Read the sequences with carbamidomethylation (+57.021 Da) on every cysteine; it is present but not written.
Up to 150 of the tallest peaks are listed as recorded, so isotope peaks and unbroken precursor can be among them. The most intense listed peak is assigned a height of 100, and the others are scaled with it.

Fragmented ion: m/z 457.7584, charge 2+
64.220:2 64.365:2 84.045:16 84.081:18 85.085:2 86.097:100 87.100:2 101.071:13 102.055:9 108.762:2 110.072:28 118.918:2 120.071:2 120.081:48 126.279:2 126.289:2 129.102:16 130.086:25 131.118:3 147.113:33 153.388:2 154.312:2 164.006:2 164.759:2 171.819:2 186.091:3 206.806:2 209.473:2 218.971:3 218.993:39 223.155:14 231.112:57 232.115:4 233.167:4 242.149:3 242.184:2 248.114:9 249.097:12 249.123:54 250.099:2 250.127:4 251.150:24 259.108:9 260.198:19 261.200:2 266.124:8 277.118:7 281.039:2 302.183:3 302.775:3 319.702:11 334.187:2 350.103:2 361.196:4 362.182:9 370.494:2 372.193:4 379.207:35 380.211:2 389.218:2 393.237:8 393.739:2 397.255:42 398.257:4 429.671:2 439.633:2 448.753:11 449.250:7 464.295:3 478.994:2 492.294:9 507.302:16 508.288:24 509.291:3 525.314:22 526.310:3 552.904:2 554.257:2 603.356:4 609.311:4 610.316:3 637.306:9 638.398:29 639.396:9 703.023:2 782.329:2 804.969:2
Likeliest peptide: EFLQHIK
P(correct): 99%
Monoisotopic mass: 913.5022 Da; Precursor error: +0.1 ppm; Share of listed intensity explained: 76%; Cleavages seen: 6 of 6; Protein match: ATP synthase subunit alpha, mitochondrial (blw, P35381); Organism: Drosophila melanogaster; Precursor neutral mass: 913.502 Da
Ions assigned: 147.113 = y1; 260.198 = y2; 397.255 = y3; 525.314 = y4; 638.398 = y5; 319.702 = y5²⁺; 393.237 = y6²⁺; 277.118 = b2; 129.102 = y1-H2O; 130.086 = y1-NH3; 242.184 = y2-H2O; 507.302 = y4-H2O; 508.288 = y4-NH3; 259.108 = b2-H2O; 372.193 = b3-H2O; 637.306 = b5-H2O; 102.055 = a1; 249.123 = a2; 448.753 = parent-H2O²⁺; 223.155 = internal-HI-CO; 242.149 = internal-LQ; 251.150 = internal-HI; 266.124 = internal-QH; 379.207 = internal-LQH; 389.218 = internal-FLQ; 492.294 = internal-LQHI; 84.045 = imm E-H2O; 84.081 = imm K-NH3; 86.097 = imm L/I; 101.071 = imm Q; 110.072 = imm H; 120.081 = imm F; 85.085 = imm K-NH3 M+1; 87.100 = imm L/I M+1; 250.127 = a2 M+1; 261.200 = y2 M+1; 380.211 = internal-LQH M+1; 393.739 = y6²⁺ M+1; 398.257 = y3 M+1; 449.250 = parent-H2O²⁺ M+1; 509.291 = y4-NH3 M+1; 639.396 = y5 M+1

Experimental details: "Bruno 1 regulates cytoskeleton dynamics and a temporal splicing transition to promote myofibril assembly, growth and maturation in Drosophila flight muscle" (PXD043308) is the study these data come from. The analysed material came from Drosophila melanogaster. Recorded for this sample: material: flight muscle. The enzyme used for digestion was trypsin. Fragmentation: HCD; instrument: Q Exactive HF.